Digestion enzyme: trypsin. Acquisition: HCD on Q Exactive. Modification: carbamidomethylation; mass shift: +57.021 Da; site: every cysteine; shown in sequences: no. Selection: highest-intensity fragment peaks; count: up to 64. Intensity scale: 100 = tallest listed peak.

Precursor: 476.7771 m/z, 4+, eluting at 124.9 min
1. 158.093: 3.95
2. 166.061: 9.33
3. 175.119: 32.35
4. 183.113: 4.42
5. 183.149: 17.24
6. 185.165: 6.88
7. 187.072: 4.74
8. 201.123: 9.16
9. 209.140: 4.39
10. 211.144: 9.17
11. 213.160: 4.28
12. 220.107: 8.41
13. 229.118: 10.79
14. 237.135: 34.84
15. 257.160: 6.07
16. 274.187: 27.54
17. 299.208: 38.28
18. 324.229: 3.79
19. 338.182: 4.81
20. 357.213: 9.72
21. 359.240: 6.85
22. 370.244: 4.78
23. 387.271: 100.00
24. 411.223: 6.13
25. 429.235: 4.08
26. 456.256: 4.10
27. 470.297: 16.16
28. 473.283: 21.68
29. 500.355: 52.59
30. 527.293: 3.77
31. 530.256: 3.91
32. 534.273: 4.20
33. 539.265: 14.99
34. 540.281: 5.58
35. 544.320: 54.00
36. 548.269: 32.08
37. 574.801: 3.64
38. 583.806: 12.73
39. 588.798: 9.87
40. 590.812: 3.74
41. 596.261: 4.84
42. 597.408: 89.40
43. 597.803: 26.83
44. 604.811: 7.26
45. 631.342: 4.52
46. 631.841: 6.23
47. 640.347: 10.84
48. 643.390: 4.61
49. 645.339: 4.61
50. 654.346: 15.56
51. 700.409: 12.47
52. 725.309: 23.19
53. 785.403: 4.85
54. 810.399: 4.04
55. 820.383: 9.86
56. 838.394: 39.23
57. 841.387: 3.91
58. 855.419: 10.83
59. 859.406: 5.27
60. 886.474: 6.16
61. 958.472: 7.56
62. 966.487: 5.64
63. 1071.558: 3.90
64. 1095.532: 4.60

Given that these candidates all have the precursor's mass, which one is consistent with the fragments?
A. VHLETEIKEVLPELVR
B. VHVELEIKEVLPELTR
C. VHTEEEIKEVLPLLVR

C, peptide VHTEEEIKEVLPLLVR. Matches (b and y ions) = 5 for A, 2 for B and 16 for C.

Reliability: very high
Explained peaks:
158.093 → y1-NH3
175.119 → y1
183.149 → LP-CO internal
185.165 → VL-CO internal
201.123 → EV-CO internal
209.140 → a2
211.144 → LP internal
213.160 → VL internal
229.118 → EV internal
237.135 → b2
257.160 → y2-NH3
274.187 → y2
299.208 → y5 2+
324.229 → LPL internal
338.182 → b3
357.213 → KEV internal
370.244 → y3-NH3
387.271 → y3
470.297 → IKEV internal
500.355 → y4
539.265 → b9-H2O 2+
548.269 → b9 2+
588.798 → b10-H2O 2+
596.261 → b5
597.408 → y5
597.803 → b10 2+
645.339 → b11-H2O 2+
654.346 → b11 2+
725.309 → b6
810.399 → a7
820.383 → b7-H2O
838.394 → b7
966.487 → b8
1095.532 → b9